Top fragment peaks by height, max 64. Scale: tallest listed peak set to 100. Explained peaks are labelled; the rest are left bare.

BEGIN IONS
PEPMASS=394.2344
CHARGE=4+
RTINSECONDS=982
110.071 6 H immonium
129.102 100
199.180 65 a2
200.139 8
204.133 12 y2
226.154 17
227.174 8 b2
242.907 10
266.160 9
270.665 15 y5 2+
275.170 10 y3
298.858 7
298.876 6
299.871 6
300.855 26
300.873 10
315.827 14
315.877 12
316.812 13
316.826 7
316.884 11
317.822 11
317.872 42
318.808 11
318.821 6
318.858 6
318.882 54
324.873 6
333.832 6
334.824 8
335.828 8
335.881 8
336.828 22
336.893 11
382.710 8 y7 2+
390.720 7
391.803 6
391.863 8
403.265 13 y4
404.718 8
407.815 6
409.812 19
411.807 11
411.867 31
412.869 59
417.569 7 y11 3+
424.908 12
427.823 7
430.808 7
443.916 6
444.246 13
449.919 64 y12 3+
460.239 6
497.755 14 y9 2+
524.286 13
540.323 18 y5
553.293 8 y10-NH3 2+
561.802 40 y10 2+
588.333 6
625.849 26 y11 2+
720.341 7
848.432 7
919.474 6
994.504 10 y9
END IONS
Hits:
* LLPKKTESHHKAKG [0.99]
Calculated mass: 1572.9100 Da; Precursor error: -1.0 ppm; Explained intensity: 32%; Bond coverage: 9 of 13; Neutral mass: 1572.908 Da

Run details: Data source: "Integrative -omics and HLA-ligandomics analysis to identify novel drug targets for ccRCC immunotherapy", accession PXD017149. Taxon: Homo sapiens. Sample details: material: tumor tissue; clinical group: clear cell renal cell carcinoma; extract: HLA class II peptides (Tü39 and L243 immunoprecipitation). The peptides were not produced by a protease digestion step. The instrument was LTQ Orbitrap, and the fragmentation method was HCD.